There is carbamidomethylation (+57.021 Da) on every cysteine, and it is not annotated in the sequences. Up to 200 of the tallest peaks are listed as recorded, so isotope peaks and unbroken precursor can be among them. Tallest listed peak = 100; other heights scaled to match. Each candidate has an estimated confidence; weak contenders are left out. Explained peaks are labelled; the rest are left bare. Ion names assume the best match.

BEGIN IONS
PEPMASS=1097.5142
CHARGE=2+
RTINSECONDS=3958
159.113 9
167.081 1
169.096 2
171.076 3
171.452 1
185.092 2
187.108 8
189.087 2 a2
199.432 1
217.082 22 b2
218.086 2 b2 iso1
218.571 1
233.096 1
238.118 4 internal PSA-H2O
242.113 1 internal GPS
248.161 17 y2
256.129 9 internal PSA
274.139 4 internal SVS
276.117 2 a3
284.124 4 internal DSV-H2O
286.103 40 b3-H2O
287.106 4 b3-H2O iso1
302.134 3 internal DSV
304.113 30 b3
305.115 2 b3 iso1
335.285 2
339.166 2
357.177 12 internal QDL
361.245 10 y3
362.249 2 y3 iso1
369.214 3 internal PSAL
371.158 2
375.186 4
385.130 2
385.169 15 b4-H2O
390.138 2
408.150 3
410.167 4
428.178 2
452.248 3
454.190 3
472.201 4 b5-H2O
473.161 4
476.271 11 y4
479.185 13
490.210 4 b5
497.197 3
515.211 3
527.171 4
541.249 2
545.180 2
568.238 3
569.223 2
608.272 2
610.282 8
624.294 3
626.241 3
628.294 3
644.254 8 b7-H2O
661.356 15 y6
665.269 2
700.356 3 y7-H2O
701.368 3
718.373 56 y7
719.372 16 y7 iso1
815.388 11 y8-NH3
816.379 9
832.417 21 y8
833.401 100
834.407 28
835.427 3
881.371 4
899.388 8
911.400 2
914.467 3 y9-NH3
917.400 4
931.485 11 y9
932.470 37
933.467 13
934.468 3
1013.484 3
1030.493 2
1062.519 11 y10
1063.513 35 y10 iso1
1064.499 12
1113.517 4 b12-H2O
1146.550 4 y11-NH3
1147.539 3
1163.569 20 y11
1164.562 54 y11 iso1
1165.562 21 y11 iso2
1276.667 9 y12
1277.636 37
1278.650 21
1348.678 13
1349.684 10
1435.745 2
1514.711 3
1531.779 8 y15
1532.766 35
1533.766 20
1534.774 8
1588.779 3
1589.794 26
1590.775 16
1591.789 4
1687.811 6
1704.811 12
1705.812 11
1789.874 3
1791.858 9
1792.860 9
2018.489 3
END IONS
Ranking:
#1 TDSVSDGPSALTMVNGGQDLTK with an M+1 precursor (90%)
Elemental formula: C89H149N25O37S | Explained intensity: 46% | Bond coverage: 14 of 21

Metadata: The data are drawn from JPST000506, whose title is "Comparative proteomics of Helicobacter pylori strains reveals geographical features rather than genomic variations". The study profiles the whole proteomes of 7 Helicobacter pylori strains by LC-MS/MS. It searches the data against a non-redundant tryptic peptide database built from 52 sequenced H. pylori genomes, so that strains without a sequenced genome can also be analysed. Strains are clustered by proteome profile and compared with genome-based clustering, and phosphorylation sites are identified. Conditions of this sample: organism: Helicobacter pylori. The protein sample was treated with trypsin for digestion.